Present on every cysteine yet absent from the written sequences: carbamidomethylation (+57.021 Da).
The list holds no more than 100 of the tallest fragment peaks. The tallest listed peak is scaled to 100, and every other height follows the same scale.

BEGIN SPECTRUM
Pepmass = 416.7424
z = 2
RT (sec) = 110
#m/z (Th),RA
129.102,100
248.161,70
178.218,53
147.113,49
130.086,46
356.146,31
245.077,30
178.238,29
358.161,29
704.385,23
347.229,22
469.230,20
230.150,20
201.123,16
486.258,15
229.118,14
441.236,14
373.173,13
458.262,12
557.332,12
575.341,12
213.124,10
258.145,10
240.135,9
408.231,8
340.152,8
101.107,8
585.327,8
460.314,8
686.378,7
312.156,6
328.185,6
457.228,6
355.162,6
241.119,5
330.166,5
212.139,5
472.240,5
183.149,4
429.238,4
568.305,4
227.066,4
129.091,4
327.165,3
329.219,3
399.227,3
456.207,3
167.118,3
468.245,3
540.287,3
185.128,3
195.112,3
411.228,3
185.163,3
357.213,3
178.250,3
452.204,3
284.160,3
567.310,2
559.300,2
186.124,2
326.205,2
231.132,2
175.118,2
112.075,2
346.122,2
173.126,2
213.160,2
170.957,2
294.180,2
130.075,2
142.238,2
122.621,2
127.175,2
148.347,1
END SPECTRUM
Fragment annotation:
* 147.11 = y1
* 248.16 = y2
* 347.23 = y3
* 460.31 = y4
* 575.34 = y5
* 704.39 = y6
* 258.15 = b2
* 373.17 = b3
* 486.26 = b4
* 585.33 = b5
* 686.38 = b6
* 129.10 = y1-H2O
* 130.09 = y1-NH3
* 231.13 = y2-NH3
* 329.22 = y3-H2O
* 557.33 = y5-H2O
* 240.14 = b2-H2O
* 241.12 = b2-NH3
* 355.16 = b3-H2O
* 356.15 = b3-NH3
* 468.25 = b4-H2O
* 469.23 = b4-NH3
* 567.31 = b5-H2O
* 568.31 = b5-NH3
* 284.16 = b5-H2O(2+)
* 101.11 = a1
* 230.15 = a2
* 458.26 = a4
* 408.23 = precursor-NH3(2+)
* 201.12 = int VT
* 213.16 = int IV
* 227.07 = int ED-H2O
* 229.12 = int DI
* 245.08 = int ED
* 328.19 = int DIV
* 340.15 = int EDI-H2O
* 358.16 = int EDI
* 429.24 = int DIVT
* 457.23 = int EDIV
Candidate: KEDIVTK, probability 99%
Molecular formula: C36H65N9O13
Theoretical neutral mass: 831.4702 Da
Precursor mass error: +0.1 ppm
Matched intensity: 76%
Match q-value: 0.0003

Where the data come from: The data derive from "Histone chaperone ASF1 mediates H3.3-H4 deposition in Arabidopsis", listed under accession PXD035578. This one is from Arabidopsis thaliana. Conditions of this sample: strain: Col-0; method: IP-MS, 140 min gradient, Orbitrap. Enzyme: trypsin. Fragmentation: HCD.